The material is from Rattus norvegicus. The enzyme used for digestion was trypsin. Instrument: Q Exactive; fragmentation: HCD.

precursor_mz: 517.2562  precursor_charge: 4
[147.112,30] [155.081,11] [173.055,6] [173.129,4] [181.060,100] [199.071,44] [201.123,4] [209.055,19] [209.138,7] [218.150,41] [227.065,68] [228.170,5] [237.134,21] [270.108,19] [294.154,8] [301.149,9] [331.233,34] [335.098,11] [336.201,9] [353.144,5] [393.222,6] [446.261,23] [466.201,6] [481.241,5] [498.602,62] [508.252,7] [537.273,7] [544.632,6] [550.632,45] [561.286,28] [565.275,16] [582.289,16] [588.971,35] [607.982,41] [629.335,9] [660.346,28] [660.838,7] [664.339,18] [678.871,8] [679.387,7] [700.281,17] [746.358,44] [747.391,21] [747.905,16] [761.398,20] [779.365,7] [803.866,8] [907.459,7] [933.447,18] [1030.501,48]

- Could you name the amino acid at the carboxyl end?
  Lysine (K)

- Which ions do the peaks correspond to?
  {"y1": 147.112, "y2": 218.150, "y3": 331.233, "y4": 446.261, "y5": 561.286, "y6": 660.346, "y7": 761.398, "y9": 933.447, "y10": 1030.501, "y12(2+)": 629.335, "y13(2+)": 678.871, "y14(2+)": 747.391, "y14(3+)": 498.602, "y16(3+)": 550.632, "y17(3+)": 588.971, "y18(3+)": 607.982, "y2-NH3": 201.123, "b2-H2O": 227.065, "PG internal": 155.081, "DG internal": 173.055, "VH-CO internal": 209.138, "VK internal": 228.170, "VH internal": 237.134, "PGD internal": 270.108, "GVH internal": 294.154, "VHV internal": 336.201, "GVHV internal": 393.222}

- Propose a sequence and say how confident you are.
  EDGN(deam)GVHVVKPGDTVN(deam)DIAK [90%]